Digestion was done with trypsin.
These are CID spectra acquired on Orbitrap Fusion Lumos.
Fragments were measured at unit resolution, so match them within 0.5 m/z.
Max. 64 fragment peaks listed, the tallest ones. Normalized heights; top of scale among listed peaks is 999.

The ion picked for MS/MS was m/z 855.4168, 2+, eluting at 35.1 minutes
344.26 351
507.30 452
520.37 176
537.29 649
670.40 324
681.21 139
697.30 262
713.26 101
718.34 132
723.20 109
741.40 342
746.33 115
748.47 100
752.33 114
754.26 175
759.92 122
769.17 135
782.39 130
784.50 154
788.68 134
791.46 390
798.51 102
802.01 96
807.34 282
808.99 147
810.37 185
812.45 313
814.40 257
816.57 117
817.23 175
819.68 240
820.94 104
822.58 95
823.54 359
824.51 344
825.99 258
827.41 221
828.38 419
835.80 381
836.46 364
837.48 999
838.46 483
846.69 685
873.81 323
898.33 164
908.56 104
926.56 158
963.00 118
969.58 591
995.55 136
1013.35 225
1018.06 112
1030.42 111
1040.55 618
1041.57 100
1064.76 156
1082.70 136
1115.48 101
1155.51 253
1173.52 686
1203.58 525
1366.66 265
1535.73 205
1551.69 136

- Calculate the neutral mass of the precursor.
  First m/z − 1.00728, then × 2: 1708.819 Da.

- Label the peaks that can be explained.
  y_5 537.29, y_6 697.30, y_8 898.33, y_9 969.58, y_10 1040.55, y_11 1203.58, y_12 1366.66, b_1 344.26, b_2 507.30, b_3 670.40, b_4 741.40, b_5 812.45, b_6 926.56, b_8 1173.52, b_12 1535.73, b_6-H2O 908.56, b_7-H2O 995.55, b_8-H2O 1155.51, y_7 or a_5 784.50, p-H2O^2 846.69, y_10 13C 1041.57

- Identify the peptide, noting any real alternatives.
  [TMT6plex]-NYYAANSC[Carbamidomethyl]PPPAR
Confidence: 99%
Other candidates: none in contention

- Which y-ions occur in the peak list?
  y5, y6, y8, y9, y10, y11 and y12.